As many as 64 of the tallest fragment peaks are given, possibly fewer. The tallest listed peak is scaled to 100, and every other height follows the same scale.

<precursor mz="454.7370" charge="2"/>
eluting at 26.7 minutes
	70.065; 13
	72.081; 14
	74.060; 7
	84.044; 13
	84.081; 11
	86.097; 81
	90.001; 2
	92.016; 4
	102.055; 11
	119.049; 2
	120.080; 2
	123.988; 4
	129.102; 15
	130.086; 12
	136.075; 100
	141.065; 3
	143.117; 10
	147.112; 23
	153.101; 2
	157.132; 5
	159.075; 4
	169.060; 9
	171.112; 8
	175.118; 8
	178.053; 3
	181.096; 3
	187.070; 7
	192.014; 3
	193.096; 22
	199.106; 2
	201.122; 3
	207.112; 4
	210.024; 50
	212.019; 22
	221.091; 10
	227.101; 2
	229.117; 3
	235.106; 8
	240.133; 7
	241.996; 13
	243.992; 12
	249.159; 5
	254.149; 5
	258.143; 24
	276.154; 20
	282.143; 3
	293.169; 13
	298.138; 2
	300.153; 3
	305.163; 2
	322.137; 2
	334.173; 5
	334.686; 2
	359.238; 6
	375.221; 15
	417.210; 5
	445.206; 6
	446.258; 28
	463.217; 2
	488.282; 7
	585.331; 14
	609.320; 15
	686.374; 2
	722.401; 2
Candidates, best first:
1) EGLYAVEK [99%]
Modified residues: none
Error: -6.2 ppm
Share of listed intensity explained: 63%
From protein: Membrane protein insertase YidC (oxaA, A0A0K2G780)
Protein positions: 154-161
Order taken from the database: E1-G2
What each peak is:
	70.065; 13 "none"
	72.081; 14 "imm. V"
	74.060; 7 "none"
	84.044; 13 "imm. E-H2O"
	84.081; 11 "imm. K-NH3"
	86.097; 81 "imm. L/I"
	90.001; 2 "none"
	92.016; 4 "none"
	102.055; 11 "a1"
	119.049; 2 "none"
	120.080; 2 "none"
	123.988; 4 "none"
	129.102; 15 "y1-H2O"
	130.086; 12 "y1-NH3"
	136.075; 100 "imm. Y"
	141.065; 3 "none"
	143.117; 10 "internal GL-CO"
	147.112; 23 "y1"
	153.101; 2 "none"
	157.132; 5 "none"
	159.075; 4 "a2"
	169.060; 9 "b2-H2O"
	171.112; 8 "internal GL"
	175.118; 8 "none"
	178.053; 3 "none"
	181.096; 3 "none"
	187.070; 7 "b2"
	192.014; 3 "none"
	193.096; 22 "none"
	199.106; 2 "none"
	201.122; 3 "internal VE-CO"
	207.112; 4 "internal YA-CO"
	210.024; 50 "none"
	212.019; 22 "none"
	221.091; 10 "none"
	227.101; 2 "none"
	229.117; 3 "internal VE"
	235.106; 8 "internal YA"
	240.133; 7 "none"
	241.996; 13 "none"
	243.992; 12 "none"
	249.159; 5 "none"
	254.149; 5 "none"
	258.143; 24 "y2-H2O"
	276.154; 20 "y2"
	282.143; 3 "b3-H2O"
	293.169; 13 "none"
	298.138; 2 "none"
	300.153; 3 "b3"
	305.163; 2 "y5++"
	322.137; 2 "none"
	334.173; 5 "internal GLY"
	334.686; 2 "none"
	359.238; 6 "none"
	375.221; 15 "y3"
	417.210; 5 "none"
	445.206; 6 "b4-H2O"
	446.258; 28 "y4"
	463.217; 2 "b4"
	488.282; 7 "none"
	585.331; 14 "none"
	609.320; 15 "y5"
	686.374; 2 "none"
	722.401; 2 "y6"
Probably co-isolated: GYTPEAIR/2 at m/z 453.73, with y1 175.118, b2 221.091, b3 322.137, y3 359.238, y4 488.282, y5 585.331, y6 686.374

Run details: Derived from Nitrospira moscoviensis. The sample: run type: fraction series; strain: M-1; genome: NZ_CP011801.1; material: cells; medium: NOB mineral salts medium with nitrite; setting: membrane bioreactor, steady state; extract: soluble protein fraction, high pH reversed-phase fractionated; fraction: high pH fraction 2. The peptides result from digestion with trypsin. Measurements were performed with Q Exactive as the instrument.